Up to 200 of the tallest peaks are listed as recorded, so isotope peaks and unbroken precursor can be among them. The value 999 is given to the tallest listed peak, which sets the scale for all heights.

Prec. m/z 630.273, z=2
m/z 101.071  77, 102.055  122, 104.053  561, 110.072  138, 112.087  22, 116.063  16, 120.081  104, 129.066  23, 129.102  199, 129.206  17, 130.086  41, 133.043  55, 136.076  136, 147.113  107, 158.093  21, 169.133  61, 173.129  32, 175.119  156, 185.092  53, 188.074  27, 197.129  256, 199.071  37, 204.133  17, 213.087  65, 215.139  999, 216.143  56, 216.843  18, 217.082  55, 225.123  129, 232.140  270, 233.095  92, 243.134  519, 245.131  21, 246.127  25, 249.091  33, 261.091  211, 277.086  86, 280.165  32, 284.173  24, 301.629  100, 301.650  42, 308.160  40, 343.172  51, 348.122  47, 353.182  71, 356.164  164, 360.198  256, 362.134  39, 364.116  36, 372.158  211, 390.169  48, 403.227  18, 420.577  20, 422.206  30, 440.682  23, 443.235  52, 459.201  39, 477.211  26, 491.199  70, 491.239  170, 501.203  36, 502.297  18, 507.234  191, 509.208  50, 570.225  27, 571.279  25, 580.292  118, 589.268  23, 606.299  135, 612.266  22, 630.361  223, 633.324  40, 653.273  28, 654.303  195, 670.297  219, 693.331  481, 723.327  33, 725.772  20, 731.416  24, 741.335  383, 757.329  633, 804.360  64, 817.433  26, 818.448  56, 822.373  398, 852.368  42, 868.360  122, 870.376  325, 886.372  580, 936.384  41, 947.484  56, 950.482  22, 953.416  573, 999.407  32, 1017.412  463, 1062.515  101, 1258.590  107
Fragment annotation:
| m/z | ion |
|---|---|
| 101.071 | imm Q |
| 102.055 | a1+ |
| 104.053 | imm M |
| 112.087 | imm R-NH3 |
| 136.076 | imm Y |
| 158.093 | y1-NH3+ |
| 175.119 | y1+ |
| 199.071 | int(ES-H2O) |
| 215.139 | a2+ |
| 216.143 | a2+ iso1 |
| 217.082 | int(ES) |
| 225.123 | b2-H2O+ |
| 232.140 | y2+ |
| 243.134 | b2+ |
| 249.091 | int(M[Oxidation]E-CO) |
| 277.086 | int(M[Oxidation]E) |
| 343.172 | y3-NH3+ |
| 360.198 | y3+ |
| 364.116 | int(M[Oxidation]ES) |
| 372.158 | b3-H2O+ |
| 390.169 | b3+ |
| 477.211 | y8-CH4SO++ |
| 491.239 | y4+ |
| 501.203 | b4-H2O+ |
| 509.208 | y8++ |
| 654.303 | y5+ |
| 723.327 | y6-H2O+ |
| 741.335 | y6+ |
| 852.368 | y7-H2O+ |
| 870.376 | y7+ |
| 953.416 | y8-CH4SO+ |
| 999.407 | y8-H2O+ |
| 1017.412 | y8+ |
Rank 1: ELM[Oxidation]ESYMQGR [98%]
Cleavages seen: 8 of 9

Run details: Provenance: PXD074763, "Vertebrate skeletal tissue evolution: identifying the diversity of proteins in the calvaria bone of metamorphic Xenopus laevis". Species sampled: Xenopus laevis. Sample conditions: material: calvaria bone (frontoparietal); time: stage NF60 (metamorphic tadpole). The digesting enzyme was trypsin. Which instrument? Q Exactive HF-X. Fragments with a clear isotope pattern were recalculated as singly charged ions.